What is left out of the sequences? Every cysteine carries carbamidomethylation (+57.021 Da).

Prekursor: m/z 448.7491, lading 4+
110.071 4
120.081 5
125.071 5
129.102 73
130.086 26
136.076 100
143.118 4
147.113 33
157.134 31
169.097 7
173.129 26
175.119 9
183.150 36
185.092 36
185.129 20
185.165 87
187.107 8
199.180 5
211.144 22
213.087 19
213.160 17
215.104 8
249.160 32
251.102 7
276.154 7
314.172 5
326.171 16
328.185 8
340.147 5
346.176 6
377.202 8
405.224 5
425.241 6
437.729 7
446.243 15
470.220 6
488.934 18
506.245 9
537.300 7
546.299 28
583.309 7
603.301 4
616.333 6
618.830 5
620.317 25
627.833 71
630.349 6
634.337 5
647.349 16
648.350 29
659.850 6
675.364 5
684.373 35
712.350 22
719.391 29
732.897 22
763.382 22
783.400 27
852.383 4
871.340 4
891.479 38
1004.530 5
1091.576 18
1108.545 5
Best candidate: LVDPLYSIKEKETEK, secure, 99%
Chemical formula: C81H134N18O27; Calculated mass: 1790.9666 Da; Error: +0.4 ppm; Share of listed intensity explained: 69%; Observed mass: 1790.967 Da
Interpreted peaks: 136.076 immonium Y | 185.165 a2 | 129.102 y1-H2O | 627.833 y10²⁺ | 891.479 y7 | 183.150 internal PL-CO | 185.092 internal DP-CO | 684.373 y11²⁺ | 147.113 y1 | 546.299 y9²⁺ | 130.086 y1-NH3 | 763.382 y6 | 211.144 internal PL | 732.897 y12²⁺ | 213.087 internal DP | 488.934 y12³⁺ | 1091.576 y9 | 213.160 b2 | 326.171 internal DPL | 446.243 y7²⁺ | 506.245 y4 | 187.107 internal VD-CO | 328.185 b3 | 377.202 y3 | 215.104 internal VD | 251.102 internal YS | 276.154 y2 | 537.300 y9-H2O²⁺ | 437.729 y7-NH3²⁺ | 616.333 y5-H2O | 425.241 b4 | 618.830 y10-H2O²⁺ | 634.337 y5 | 675.364 y11-H2O²⁺

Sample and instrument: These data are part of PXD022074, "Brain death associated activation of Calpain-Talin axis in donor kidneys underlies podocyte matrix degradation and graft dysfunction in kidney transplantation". Source organism: Homo sapiens. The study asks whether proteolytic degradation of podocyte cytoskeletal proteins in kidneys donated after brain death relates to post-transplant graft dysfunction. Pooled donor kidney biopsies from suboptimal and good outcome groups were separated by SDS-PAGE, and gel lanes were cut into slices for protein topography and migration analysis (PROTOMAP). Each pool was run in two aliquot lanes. Recorded for this sample: run type: fraction series; material: kidney cortex biopsy, pooled; fraction: gel slice 17. Peptides were generated by digestion with trypsin. MS/MS acquired on Q Exactive HF.